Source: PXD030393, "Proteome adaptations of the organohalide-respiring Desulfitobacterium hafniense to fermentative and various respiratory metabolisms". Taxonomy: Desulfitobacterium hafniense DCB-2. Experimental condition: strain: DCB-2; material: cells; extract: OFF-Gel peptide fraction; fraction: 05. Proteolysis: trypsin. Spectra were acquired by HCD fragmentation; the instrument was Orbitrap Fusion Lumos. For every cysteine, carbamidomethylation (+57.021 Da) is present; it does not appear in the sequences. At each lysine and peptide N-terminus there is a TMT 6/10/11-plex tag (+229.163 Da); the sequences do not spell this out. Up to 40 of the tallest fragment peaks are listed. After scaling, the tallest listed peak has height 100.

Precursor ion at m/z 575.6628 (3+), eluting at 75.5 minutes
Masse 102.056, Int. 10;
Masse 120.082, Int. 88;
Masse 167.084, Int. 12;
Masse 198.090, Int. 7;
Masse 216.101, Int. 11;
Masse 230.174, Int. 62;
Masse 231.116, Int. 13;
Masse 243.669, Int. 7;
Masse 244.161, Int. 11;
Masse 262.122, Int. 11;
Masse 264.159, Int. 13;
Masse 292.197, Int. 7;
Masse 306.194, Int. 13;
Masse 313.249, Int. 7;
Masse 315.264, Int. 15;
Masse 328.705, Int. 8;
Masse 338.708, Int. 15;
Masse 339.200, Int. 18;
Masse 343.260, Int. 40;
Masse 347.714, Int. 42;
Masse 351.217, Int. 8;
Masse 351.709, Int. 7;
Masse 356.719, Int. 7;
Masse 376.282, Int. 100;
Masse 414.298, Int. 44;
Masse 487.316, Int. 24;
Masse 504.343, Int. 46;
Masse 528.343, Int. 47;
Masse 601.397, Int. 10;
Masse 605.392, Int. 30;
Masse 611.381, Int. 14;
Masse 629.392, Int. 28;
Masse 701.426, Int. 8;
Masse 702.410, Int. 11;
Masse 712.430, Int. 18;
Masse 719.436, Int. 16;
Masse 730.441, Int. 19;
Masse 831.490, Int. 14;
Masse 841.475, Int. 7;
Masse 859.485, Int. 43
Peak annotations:
376.282: y1
504.343: y2
605.392: y3
719.436: y4
343.260: b1
414.298: b2
528.343: b3
629.392: b4
730.441: b5
859.485: b6
487.316: y2-17
244.161: y2-17^2+
701.426: y4-18
702.410: y4-17
351.217: y4-18^2+
351.709: y4-17^2+
611.381: b4-18
712.430: b5-18
841.475: b6-18
315.264: a1
601.397: a4
831.490: a6
198.090: NT-18 internal
216.101: NT internal
262.122: FN internal
102.056: E immonium
120.082: F immonium
230.174: tag ion
Candidates, best first:
1. IANTTEFNTQK: secure, 99%
Mods: only the fixed ones | Chemical formula: C70[13C]8H127N17[15N]2O24 | Share of listed intensity explained: 82% | Backbone bonds with an ion: 10 of 10 | Taxon: Desulfitobacterium hafniense